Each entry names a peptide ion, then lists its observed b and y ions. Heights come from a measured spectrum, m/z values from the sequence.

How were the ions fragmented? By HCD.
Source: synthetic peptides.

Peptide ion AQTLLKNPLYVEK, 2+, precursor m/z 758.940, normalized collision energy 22
147.113=36 (y1)
200.103=31 (b2)
276.155=45 (y2)
301.151=34 (b3)
375.224=34 (y3)
414.235=35 (b4)
527.319=47 (b5)
538.287=11 (y4)
571.832=9 (b10^2)
608.869=11 (y10^2)
621.366=8 (b11^2)
655.414=15 (b6)
659.392=100 (y11^2)
748.424=40 (y6)
769.457=28 (b7)
862.467=96 (y7)
979.594=13 (b9)
990.562=70 (y8)
1103.646=50 (y9)
1142.657=41 (b10)
1216.730=12 (y10)
1241.725=44 (b11)
1317.778=31 (y11)

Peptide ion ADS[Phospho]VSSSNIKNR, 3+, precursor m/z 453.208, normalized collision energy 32
175.119=6 (y1)
187.071=11 (b2)
209.132=1 (y3^2)
265.674=2 (y4^2)
289.162=14 (y2)
322.696=5 (y5^2)
354.070=4 (b3)
366.212=16 (y6^2)
409.728=25 (y7^2)
417.257=30 (y3)
453.244=100 (y8^2)
502.778=9 (y9^2)
530.341=13 (y4)
644.384=12 (y5)
731.416=21 (y6)
818.448=16 (y7)
905.480=31 (y8)

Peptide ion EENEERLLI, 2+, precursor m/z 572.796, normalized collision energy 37
132.102=43 (y1)
245.186=20 (y2)
259.092=21 (b2)
373.135=6 (b3)
394.164=3 (b6^2)
514.371=33 (y4)
643.414=68 (y5)
772.456=44 (y6)
787.322=41 (b6)
886.499=100 (y7)
900.406=20 (b7)
1013.490=8 (b8)
1015.542=10 (y8)

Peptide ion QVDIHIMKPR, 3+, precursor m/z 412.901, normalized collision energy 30
175.119=12 (y1)
266.157=5 (y4^2)
272.172=28 (y2)
322.699=8 (y5^2)
391.229=88 (y6^2)
400.267=24 (y3)
447.771=29 (y7^2)
505.284=63 (y8^2)
531.307=100 (y4)
554.818=8 (y9^2)
644.391=71 (y5)
781.450=14 (y6)

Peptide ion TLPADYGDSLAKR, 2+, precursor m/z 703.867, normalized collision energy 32
175.119=5 (y1)
215.139=6 (b2)
303.214=1 (y2)
374.251=1 (y3)
455.243=3 (y8^2)
487.335=1 (y4)
512.757=6 (y9^2)
548.275=5 (y10^2)
574.367=9 (y5)
596.801=100 (y11^2)
653.344=2 (y12^2)
689.394=3 (y6)
746.416=15 (y7)
909.479=17 (y8)
1024.506=19 (y9)
1095.543=12 (y10)
1192.596=26 (y11)

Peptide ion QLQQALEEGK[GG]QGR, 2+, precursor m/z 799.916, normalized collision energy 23
175.119=15 (y1)
232.140=21 (y2)
242.150=29 (b2)
370.208=25 (b3)
498.267=22 (b4)
569.304=19 (b5)
659.358=57 (y5)
679.345=100 (y11^2)
788.401=56 (y6)
917.444=92 (y7)
940.473=27 (b8)
1030.528=94 (y8)
1101.565=64 (y9)
1229.623=43 (y10)
1357.682=48 (y11)

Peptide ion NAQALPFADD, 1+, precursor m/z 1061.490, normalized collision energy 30
186.087=8 (b2)
249.072=8 (y2)
314.146=37 (b3)
385.183=62 (b4)
467.177=8 (y4)
498.267=8 (b5)
564.230=100 (y5)
677.314=11 (y6)